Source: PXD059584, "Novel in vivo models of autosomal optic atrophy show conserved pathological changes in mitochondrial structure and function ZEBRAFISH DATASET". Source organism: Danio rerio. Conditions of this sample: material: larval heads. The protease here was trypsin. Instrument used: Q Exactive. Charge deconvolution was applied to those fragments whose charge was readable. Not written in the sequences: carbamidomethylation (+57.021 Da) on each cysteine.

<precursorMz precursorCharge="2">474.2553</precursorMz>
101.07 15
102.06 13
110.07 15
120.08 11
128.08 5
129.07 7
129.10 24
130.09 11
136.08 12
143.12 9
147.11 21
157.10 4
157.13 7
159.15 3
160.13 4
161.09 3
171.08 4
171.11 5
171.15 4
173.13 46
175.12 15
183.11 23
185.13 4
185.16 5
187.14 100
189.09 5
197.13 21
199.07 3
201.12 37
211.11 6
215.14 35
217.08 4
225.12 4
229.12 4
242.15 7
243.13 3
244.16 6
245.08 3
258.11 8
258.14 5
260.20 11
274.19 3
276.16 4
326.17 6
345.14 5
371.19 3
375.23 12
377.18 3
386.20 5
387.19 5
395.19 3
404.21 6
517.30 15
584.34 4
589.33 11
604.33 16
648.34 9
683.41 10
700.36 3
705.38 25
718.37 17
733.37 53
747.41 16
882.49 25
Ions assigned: y1 +K = 147.11, y2 +E = 276.16, y3 +Q = 404.21, y4 +L = 517.30, y5 +S = 604.33, y6 +T = 705.38, b2 +EI = 243.13, y1-H2O = 129.10, y1-NH3 = 130.09, y2-H2O = 258.14, y3-H2O = 386.20, y3-NH3 = 387.19, b2-H2O = 225.12, b3-H2O = 326.17, a1 = 102.06, a2 = 215.14, int LQE = 371.19, Imm-Q = 101.07
Putative peptide: EITSLQEK [90%]; else TLSEQEIK [10%]
Modifications: none
Chemical formula: C40H70N10O16
Calculated monoisotopic mass: 946.4971 Da
Share of listed intensity explained: 27%
Bond coverage: 6 of 7
Stretches of unproven order: E1-I2